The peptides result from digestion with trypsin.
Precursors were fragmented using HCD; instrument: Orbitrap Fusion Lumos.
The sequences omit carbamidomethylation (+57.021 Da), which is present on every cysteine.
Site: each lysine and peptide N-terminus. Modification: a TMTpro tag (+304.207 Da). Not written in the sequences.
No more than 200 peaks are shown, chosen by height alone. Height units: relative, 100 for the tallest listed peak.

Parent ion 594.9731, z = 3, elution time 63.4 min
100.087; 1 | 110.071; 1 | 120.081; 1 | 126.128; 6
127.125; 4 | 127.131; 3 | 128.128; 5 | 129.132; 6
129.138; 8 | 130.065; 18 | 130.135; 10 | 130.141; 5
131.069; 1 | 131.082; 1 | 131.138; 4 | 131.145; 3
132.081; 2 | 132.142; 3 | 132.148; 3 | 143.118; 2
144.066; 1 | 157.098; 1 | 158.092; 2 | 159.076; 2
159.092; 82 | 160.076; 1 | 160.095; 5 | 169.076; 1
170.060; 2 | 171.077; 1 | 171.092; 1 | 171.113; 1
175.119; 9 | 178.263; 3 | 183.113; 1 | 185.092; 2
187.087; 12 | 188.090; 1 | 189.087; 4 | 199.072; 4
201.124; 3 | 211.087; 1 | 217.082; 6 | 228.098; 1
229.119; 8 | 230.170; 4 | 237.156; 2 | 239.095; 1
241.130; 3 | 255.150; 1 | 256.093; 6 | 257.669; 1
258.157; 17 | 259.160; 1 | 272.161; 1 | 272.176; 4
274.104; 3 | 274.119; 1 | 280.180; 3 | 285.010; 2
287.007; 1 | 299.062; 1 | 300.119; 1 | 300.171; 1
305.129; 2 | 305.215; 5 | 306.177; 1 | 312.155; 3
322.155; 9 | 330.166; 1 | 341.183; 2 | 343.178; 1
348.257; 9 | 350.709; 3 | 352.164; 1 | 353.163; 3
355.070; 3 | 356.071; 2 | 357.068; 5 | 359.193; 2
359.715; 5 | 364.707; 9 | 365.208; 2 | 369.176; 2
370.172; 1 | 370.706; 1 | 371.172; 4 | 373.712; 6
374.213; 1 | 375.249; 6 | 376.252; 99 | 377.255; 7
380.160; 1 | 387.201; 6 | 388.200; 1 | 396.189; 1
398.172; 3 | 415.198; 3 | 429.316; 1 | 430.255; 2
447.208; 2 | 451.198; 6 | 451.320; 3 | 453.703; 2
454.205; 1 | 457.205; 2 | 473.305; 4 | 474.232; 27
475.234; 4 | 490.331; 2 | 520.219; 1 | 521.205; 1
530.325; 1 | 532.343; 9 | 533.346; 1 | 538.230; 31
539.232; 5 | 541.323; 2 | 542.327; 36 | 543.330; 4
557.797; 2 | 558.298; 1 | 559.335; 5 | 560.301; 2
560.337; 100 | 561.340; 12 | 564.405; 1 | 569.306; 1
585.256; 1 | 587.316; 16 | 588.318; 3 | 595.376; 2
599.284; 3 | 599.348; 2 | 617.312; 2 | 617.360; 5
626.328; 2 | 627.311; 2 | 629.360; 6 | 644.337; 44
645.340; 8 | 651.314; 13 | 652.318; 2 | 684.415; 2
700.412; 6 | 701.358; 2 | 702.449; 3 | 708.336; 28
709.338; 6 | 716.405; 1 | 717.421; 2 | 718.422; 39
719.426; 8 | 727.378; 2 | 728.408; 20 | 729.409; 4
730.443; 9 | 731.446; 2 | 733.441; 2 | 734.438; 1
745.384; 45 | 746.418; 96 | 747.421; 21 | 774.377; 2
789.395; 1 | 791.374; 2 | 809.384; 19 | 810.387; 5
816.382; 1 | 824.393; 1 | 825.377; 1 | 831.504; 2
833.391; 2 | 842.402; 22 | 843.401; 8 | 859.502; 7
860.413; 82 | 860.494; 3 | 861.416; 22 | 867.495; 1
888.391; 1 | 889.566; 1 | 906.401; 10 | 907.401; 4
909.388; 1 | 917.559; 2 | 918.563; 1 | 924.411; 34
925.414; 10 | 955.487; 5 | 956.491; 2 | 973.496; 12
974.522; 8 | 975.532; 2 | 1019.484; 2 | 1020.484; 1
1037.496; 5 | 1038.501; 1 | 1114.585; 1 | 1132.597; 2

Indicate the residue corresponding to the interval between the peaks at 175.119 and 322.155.
Here the gap is 147.036, a match for methionine (M) with oxidation with its residue mass of 147.035.

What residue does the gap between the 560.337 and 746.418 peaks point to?
Peak-to-peak difference 186.081; matches tryptophan (W), residue mass 186.079.

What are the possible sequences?
APSWIDTGLSEM[Oxidation]R
Confidence in the match: very high, 99%

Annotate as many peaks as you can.
560.34 is b3, 376.25 is b1, 746.42 is b4, 159.09 is imm. W, 860.41 is y8-64, 745.38 is y7-64, 644.34 is y6-64, 718.42 is a4, 542.33 is b3-18, 924.41 is y8, 538.23 is y4, 708.34 is y6, 474.23 is y4-64, 861.42 is y8-64 iso1, 747.42 is b4 iso1, 728.41 is b4-18, 809.38 is y7, 258.16 is y2-64, 587.32 is y5-64, 651.31 is y5, 561.34 is b3 iso1, 973.50 is y9-64, 925.41 is y8 iso1, 130.14 is reporter, 906.40 is y8-18, 532.34 is a3, 348.26 is a1, 322.16 is y2, 175.12 is y1, 645.34 is y6-64 iso1, 129.14 is reporter, 229.12 is ID internal, 974.52 is b6, 719.43 is a4 iso1, 859.50 is b5, 377.26 is b1 iso1, 129.13 is reporter, 256.09 is DTG-18 internal, 217.08 is DT internal, 709.34 is y6 iso1, 126.13 is reporter, 387.20 is y3-64, 451.20 is y3, 160.10 is imm. W iso1, 305.22 is cleaved tag, 810.39 is y7 iso1, 539.23 is y4 iso1, 130.14 is reporter, 1037.50 is y9, 128.13 is reporter, 543.33 is b3-18 iso1, 127.13 is reporter, 729.41 is b4-18 iso1, 371.17 is PSW internal, 272.18 is WI-28 internal, 473.31 is b2, 199.07 is DT-18 internal, 475.23 is y4-64 iso1, 131.14 is reporter, 907.40 is y8-18 iso1, 189.09 is DT-28 internal, 588.32 is y5-64 iso1, 415.20 is WID internal, 132.15 is reporter, 201.12 is LS internal, 599.28 is PSWID internal, 274.10 is DTG internal, 131.15 is reporter, 312.16 is IDT-18 internal, 132.14 is reporter, 353.16 is PSW-18 internal, 127.13 is reporter, 975.53 is b6 iso1, 159.08 is TG internal, 652.32 is y5 iso1, 1019.48 is y9-18, 305.13 is y2-17, 158.09 is y1-17, 453.70 is y8-18^2+, 143.12 is GL-28 internal, 1132.60 is b8, 831.50 is a5, 185.09 is PS internal, 359.19 is TGLS internal, 791.37 is y7-18, 274.12 is SW internal, 330.17 is IDT internal, 521.21 is y4-17, 533.35 is a3 iso1, 171.11 is GL internal, 1038.50 is y9 iso1, 396.19 is y7-18^2+, 300.17 is WI internal, 157.10 is PS-28 internal, 1114.59 is b8-18, 259.16 is y2-64 iso1, 131.08 is TG-28 internal, 183.11 is LS-18 internal, 1020.48 is y9-18 iso1, 454.21 is y8-18^2+ iso1, 520.22 is y4-18, 272.16 is TGL internal, 388.20 is y3-64 iso1

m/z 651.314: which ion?
m/z 651.314 = y5; the last 5 residues (LSEMR), charge 1+.

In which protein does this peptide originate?
Alpha-crystallin B chain (Cryab, P23927), residues 57 to 69.

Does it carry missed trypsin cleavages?
There are none.

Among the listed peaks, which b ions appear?
b1, b2, b3, b4, b5, b6 and b8.